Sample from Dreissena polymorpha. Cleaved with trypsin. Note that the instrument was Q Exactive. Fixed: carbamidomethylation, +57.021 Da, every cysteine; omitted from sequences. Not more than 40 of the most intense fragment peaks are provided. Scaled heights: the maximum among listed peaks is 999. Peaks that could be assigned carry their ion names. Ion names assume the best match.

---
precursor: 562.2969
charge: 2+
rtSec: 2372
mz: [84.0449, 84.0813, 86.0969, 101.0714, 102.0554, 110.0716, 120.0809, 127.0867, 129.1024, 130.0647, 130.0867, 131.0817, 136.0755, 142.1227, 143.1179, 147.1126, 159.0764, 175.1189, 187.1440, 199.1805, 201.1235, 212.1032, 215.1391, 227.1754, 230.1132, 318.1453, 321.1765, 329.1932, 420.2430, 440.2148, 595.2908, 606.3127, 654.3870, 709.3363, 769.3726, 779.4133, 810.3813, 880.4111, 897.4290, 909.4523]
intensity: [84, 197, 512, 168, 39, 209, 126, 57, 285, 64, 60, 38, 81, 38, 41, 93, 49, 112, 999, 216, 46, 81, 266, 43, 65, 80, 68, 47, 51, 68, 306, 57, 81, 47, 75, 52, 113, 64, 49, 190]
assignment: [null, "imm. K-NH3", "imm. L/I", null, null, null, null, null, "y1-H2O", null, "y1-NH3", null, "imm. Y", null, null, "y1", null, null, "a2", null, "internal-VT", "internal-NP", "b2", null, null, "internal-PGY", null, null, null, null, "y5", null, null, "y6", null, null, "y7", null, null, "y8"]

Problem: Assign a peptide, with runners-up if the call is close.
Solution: TIVTNPGYMK
Confidence in the match: 0.99